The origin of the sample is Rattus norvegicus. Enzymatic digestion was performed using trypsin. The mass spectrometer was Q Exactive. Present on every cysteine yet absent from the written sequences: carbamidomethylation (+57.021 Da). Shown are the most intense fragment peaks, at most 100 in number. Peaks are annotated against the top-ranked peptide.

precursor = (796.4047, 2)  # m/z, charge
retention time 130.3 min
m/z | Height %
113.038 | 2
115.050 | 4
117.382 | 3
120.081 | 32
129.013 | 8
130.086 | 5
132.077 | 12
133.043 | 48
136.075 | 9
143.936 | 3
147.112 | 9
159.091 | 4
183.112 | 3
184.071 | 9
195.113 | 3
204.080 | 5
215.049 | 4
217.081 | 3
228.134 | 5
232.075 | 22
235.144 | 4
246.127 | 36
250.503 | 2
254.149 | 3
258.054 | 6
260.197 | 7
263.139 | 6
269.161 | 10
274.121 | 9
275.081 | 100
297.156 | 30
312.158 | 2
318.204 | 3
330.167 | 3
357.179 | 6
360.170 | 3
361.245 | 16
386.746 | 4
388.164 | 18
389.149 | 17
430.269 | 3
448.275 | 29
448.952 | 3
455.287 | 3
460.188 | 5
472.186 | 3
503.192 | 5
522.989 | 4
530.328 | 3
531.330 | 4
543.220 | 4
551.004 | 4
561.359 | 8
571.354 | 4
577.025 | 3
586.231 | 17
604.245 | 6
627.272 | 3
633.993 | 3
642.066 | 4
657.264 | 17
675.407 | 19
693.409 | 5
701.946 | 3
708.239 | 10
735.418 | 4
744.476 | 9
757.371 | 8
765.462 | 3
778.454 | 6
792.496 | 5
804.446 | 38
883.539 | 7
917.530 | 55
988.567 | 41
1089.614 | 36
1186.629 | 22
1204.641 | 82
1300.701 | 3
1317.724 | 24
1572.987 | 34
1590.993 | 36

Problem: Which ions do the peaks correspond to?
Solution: y1 (147.11), y2 (260.20), y3 (361.25), y4 (448.28), y5 (561.36), y6 (675.41), y7 (804.45), y8 (917.53), y9 (988.57), y10 (1089.61), y11 (1204.64), y12 (1317.72), b1 (115.05), b2 (275.08), b3 (388.16), b4 (503.19), b5 (604.25), y1-17 (130.09), y4-18 (430.27), y11-18 (1186.63), y12-17 (1300.70), b5-18 (586.23), b6-18 (657.26), a3 (360.17), int DT (217.08), int NL (228.13), int CI-28 (246.13), int CI (274.12), int IDT-18 (312.16), int IDT (330.17), int LEN (357.18), int CID (389.15), Imm-C(cam) (133.04)

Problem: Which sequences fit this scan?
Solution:
1. [Carbamyl]-ACIDTALENLSTLK - 0.85
2. none of these - 0.15

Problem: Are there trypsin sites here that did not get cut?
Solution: No, none.

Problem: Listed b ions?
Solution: b1, b2, b3, b4 and b5.